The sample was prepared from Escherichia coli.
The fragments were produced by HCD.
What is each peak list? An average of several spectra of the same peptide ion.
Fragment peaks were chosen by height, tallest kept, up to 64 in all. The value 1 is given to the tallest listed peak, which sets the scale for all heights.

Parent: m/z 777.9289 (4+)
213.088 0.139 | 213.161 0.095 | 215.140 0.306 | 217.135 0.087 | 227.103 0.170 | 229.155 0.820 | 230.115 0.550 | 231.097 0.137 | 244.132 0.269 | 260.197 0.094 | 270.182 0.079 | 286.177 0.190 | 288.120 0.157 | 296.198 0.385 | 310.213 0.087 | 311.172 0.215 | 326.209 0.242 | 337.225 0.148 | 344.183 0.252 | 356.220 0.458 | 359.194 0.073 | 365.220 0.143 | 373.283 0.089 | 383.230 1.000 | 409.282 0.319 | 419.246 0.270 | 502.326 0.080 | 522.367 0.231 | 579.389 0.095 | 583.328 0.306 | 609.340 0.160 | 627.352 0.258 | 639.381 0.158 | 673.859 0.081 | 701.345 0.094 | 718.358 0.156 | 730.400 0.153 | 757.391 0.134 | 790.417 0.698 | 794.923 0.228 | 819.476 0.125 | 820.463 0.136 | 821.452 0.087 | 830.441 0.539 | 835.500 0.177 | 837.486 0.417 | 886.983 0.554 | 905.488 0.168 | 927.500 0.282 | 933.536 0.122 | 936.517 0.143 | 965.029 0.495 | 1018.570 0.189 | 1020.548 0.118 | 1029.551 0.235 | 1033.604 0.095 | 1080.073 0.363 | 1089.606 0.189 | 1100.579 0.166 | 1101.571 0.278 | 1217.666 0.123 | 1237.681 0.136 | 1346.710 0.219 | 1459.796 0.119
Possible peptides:
1. PVVLLGSNGLTEGVLAEIEQALEHHELIK - 0.99
Mods: none
Formula: C139H230N36O44
Calculated mass: 3107.6867 Da
Intensity explained: 54%
Bond coverage: 22 of 28
Source protein: RNA-binding protein YhbY (yhbY, P0AGK4)
Organism: Escherichia coli
Order not fixed by the main ion series: P1-V3, S7-G9, E23-H24, I28-K29
Fragment annotation: [(213.09, "int. TE-H2O"), (213.16, "int. VL"), (215.14, "int. LT"), (231.10, "int. TE"), (260.20, "y2"), (270.18, "int. GVL"), (288.12, "int. TEG"), (296.20, "b3"), (344.18, "int. LTE"), (356.22, "int. ELI"), (373.28, "y3"), (409.28, "b4"), (502.33, "y4"), (522.37, "b5"), (579.39, "b6"), (609.34, "y10^2"), (639.38, "y5"), (673.86, "y11^2"), (730.40, "y12^2"), (794.92, "y13^2"), (819.48, "b9-H2O"), (820.46, "b9-NH3"), (830.44, "y14^2"), (837.49, "b9"), (886.98, "y15^2"), (905.49, "y7"), (933.54, "b10-NH3"), (936.52, "y16^2"), (965.03, "y17^2"), (1018.57, "y8"), (1020.55, "y18-H2O^2"), (1029.55, "y18^2"), (1033.60, "b11-H2O"), (1080.07, "y19^2"), (1089.61, "y9"), (1217.67, "y10"), (1237.68, "b13"), (1346.71, "y11"), (1459.80, "y12")]